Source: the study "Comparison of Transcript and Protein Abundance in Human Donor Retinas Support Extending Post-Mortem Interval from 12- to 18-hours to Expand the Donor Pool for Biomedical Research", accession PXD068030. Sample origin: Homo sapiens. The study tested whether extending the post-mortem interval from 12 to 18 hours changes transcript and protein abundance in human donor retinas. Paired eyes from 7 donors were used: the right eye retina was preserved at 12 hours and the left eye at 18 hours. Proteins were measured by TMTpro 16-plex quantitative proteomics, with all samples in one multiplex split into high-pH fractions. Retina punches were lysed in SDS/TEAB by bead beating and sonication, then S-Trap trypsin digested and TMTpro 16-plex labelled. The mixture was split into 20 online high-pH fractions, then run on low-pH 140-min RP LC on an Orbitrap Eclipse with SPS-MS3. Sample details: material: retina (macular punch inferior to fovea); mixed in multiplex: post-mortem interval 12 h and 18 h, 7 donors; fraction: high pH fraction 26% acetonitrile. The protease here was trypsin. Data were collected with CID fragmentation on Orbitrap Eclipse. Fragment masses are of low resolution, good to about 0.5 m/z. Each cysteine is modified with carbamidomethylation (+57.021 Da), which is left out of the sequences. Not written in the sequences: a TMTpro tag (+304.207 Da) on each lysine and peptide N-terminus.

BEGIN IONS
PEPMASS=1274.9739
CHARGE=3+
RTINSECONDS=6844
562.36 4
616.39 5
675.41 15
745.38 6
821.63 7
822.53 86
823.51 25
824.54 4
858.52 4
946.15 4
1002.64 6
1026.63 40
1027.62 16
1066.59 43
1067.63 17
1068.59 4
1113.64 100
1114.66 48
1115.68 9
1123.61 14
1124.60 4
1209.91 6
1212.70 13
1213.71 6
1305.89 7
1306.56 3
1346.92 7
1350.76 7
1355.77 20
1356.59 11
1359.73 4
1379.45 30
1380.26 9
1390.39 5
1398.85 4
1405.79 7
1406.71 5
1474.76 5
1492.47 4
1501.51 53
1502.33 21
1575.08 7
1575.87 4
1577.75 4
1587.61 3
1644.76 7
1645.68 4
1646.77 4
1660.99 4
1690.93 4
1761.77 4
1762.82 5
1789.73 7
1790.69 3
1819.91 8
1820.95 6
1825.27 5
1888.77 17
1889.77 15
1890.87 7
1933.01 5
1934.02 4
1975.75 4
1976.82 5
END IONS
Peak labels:
616.39 → y6
745.38 → y7
858.52 → y8
1026.63 → y10
1113.64 → y11
1212.70 → y12
1359.73 → y13
1474.76 → y14
1761.77 → y17
946.15 → y18^2
1002.64 → y19^2
1350.76 → y26^2
1379.45 → y27^2
1501.51 → y29^2
562.36 → b2
675.41 → b3
822.53 → b4
1066.59 → b6
1405.79 → b10
1577.75 → b12
1690.93 → b13
1819.91 → b14
1933.01 → b15
1355.77 → b22^2
1660.99 → b28^2
1123.61 → b7 or y21^2
823.51 → b4+i
1027.62 → y10+i
1067.63 → b6+i
1114.66 → y11+i
1213.71 → y12+i
1406.71 → b10+i
1762.82 → y17+i
1820.95 → b14+i
1934.02 → b15+i
Proposed sequence: QELFPFGPGQGDLELEDGDDFVSPALELSGALR
Estimated probability: 0.99
Modifications: only the fixed ones
Molecular formula: C165[13C]7H261N39[15N]2O57
Intensity explained: 76%
Backbone bonds with an ion: 20 of 32
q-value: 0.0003
Protein: Nidogen-1 (NID1, P14543)
Taxon: Homo sapiens